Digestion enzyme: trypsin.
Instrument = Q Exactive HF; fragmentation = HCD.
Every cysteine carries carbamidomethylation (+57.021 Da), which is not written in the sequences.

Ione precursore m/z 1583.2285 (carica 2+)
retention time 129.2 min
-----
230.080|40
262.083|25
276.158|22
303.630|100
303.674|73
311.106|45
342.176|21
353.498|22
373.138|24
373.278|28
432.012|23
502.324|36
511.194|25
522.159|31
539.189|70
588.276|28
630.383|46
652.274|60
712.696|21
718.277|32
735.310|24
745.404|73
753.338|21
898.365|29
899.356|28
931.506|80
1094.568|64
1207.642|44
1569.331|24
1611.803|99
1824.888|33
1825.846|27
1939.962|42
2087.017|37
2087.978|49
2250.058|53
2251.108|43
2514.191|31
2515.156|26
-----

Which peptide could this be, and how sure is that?
YM[Oxidation]NNITYYFDNVSSTELYSVDQELLK (prob. 99%)

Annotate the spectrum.
262.083 -> internal M[Oxidation]N; 311.106 -> b2+; 342.176 -> internal NNI; 373.278 -> y3+; 502.324 -> y4+; 511.194 -> a4+; 522.159 -> b4-NH3+; 539.189 -> b4+; 588.276 -> b5-CH4SO+; 630.383 -> y5+; 652.274 -> b5+; 735.310 -> b6-H2O+; 745.404 -> y6+; 898.365 -> b7-H2O+; 899.356 -> b7-NH3+; 931.506 -> y8+; 1094.568 -> y9+; 1207.642 -> y10+; 1611.803 -> y14+; 1824.888 -> y16+; 1939.962 -> y17+; 2087.017 -> y18+; 2250.058 -> y19+; 2514.191 -> y21+

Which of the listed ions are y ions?
y3, y4, y5, y6, y8, y9, y10, y14, y16, y17, y18, y19 and y21.

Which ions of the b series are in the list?
b2, b4 and b5.